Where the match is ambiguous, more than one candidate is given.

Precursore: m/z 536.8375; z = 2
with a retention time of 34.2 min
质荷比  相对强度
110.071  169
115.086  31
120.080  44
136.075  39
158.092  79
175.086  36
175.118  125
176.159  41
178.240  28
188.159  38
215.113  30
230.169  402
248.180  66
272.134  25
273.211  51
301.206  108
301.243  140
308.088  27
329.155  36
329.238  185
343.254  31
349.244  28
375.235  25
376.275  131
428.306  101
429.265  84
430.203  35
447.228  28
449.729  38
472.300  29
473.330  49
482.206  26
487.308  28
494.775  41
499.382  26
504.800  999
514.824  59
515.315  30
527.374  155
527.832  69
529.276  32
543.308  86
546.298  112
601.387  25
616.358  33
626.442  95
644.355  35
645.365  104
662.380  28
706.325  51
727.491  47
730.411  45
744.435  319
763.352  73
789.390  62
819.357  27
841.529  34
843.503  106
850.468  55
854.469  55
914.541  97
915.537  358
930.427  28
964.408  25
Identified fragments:
175.118 y1 +R
447.228 y5
546.298 y6 +V
645.365 y7 +V
744.435 y8 +V
329.238 b1 +[TMT6plex]-V
428.306 b2 +V
527.374 b3 +V
626.442 b4 +V
727.491 b5 +T
841.529 b7 +GG
158.092 y1-NH3
215.113 y2-NH3
272.134 y3-NH3
329.155 y4-NH3
430.203 y5-NH3
529.276 y6-NH3
301.243 a1
499.382 a3
527.832 prec-H2O(2+)
230.169 whole tag
Ranking:
1) [TMT6plex]-VVVVTGGGR, probability 99%
Elemental formula: C44[13C]4H86N13[15N]O13; Theoretical neutral mass: 1071.6603 Da; Error: +0.1 ppm; Share of listed intensity explained: 39%; Backbone bonds with an ion: 7 of 8; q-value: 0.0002; Protein match: Hydroxysteroid 17-beta dehydrogenase 14 (HSD17B14, A0ABI8AA75); Location: 11-19; Organism: Felis catus; Order taken from the database: none

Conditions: The sample material stems from Felis catus. Experimental condition: material: kidney cortex. Proteins were digested with trypsin. Measurements were performed with Orbitrap Fusion Lumos as the instrument.